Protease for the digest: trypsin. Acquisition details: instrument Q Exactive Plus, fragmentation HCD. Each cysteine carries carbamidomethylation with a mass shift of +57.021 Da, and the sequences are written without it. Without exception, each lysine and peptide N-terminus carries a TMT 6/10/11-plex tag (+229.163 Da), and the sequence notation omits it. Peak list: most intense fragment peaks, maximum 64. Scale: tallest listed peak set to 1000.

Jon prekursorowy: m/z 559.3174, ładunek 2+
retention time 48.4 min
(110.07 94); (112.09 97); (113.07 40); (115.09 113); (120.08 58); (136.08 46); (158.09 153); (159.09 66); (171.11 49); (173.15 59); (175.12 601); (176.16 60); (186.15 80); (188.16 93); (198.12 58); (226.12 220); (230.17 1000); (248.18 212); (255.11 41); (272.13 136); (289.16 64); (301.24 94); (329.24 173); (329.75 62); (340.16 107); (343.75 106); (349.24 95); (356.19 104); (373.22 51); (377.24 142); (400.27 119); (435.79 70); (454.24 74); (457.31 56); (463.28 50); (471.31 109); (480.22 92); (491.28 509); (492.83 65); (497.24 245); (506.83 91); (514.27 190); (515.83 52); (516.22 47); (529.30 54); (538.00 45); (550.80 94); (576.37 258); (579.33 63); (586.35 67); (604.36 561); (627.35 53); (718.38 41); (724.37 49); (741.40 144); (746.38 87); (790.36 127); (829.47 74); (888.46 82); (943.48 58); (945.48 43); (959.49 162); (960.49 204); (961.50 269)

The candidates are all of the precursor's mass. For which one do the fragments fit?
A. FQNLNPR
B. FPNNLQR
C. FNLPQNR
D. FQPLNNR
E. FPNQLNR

C

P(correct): 95%
Fragment ions: 112.09 (immonium R-NH3); 120.08 (immonium F); 158.09 (y1-NH3); 175.12 (y1); 198.12 (internal PQ-CO); 226.12 (internal PQ); 230.17 (intact tag); 272.13 (y2-NH3); 289.16 (y2); 340.16 (internal PQN); 349.24 (a1); 377.24 (b1); 463.28 (a2); 491.28 (b2); 497.24 (y4-NH3); 514.27 (y4); 550.80 (parent-NH3++); 576.37 (a3); 586.35 (b3-H2O); 604.36 (b3); 627.35 (y5); 724.37 (y6-NH3); 741.40 (y6); 829.47 (b5)